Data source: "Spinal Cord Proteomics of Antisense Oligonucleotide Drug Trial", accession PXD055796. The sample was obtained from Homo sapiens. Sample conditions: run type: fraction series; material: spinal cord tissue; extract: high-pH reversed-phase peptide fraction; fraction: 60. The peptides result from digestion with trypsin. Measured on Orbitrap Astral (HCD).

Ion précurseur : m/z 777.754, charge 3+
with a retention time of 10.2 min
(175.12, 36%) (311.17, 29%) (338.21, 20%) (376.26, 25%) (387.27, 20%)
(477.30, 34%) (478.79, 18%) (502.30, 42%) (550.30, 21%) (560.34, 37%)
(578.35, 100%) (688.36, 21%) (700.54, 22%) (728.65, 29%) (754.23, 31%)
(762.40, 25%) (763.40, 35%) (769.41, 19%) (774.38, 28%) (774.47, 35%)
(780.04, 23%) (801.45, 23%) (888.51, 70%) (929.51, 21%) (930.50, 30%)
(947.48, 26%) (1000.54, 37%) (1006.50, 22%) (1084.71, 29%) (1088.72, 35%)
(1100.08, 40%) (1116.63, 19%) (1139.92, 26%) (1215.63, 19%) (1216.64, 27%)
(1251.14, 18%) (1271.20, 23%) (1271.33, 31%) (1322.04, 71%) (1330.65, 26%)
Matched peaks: y1 = 175.12; y3 = 387.27; y4 = 502.30; y6 = 688.36; y7 = 801.45; y8 = 929.51; y9 = 1000.54; y11 = 1215.63; y12 = 1330.65; b1 = 376.26; b2 = 477.30; b3 = 578.35; b5 = 774.47; b6 = 888.51; b8 = 1116.63; b3-18 = 560.34; PVN internal = 311.17; y11 13C = 1216.64
Best hit: (+304.21)-ATTPVNIDSQAQLADDVLR, probability 0.99
Mods: a TMTpro tag on the N-terminus; Chemical formula: C93[13C]7H168N26[15N]2O35; Theoretical neutral mass: 2330.2402 Da; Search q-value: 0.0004; Protein match: Regulator of G-protein signaling 12 (RGS12, O14924); Species: Homo sapiens; Order taken from the database: P4-V5, S9-Q10, A14-D15, V17-L18